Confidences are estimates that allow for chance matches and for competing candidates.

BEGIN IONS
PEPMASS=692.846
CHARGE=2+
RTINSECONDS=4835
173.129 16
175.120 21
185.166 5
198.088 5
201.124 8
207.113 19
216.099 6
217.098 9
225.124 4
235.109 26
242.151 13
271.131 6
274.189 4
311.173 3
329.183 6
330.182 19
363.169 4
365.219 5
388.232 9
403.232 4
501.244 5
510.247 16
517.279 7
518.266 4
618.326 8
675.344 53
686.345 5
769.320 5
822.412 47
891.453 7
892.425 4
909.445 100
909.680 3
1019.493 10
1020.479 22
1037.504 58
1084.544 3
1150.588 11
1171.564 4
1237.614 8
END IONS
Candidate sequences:
1) FSIQSFGTENVR (99%)
Modifications: none
Bond coverage: 11 of 11
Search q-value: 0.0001
Species: Bombyx mori
Precursor neutral mass: 1383.677 Da
Assigned peaks: y1 = 175.120, y2 = 274.189, y3 = 388.232, y4 = 517.279, y5 = 618.326, y6 = 675.344, y7 = 822.412, y8 = 909.445, y9 = 1037.504, y10 = 1150.588, y11 = 1237.614, b2 = 235.109, y8-NH3 = 892.425, y9-H2O = 1019.493, y9-NH3 = 1020.479, y9-H2O^2 = 510.247, b2-H2O = 217.098, b3-H2O = 330.182, a2 = 207.113, int SI-CO = 173.129, int QS-H2O = 198.088, int SI = 201.124, int QS = 216.099, int IQ = 242.151, int SIQ-H2O = 311.173, int SIQ = 329.183, int QSF = 363.169

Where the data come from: This sample is of Bombyx mori origin. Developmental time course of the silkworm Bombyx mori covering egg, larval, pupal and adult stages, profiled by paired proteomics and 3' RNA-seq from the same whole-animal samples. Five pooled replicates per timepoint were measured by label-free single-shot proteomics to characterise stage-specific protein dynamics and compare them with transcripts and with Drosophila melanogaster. The proteins had been digested by trypsin. Fragmentation by HCD; spectra measured on Orbitrap Exploris 480.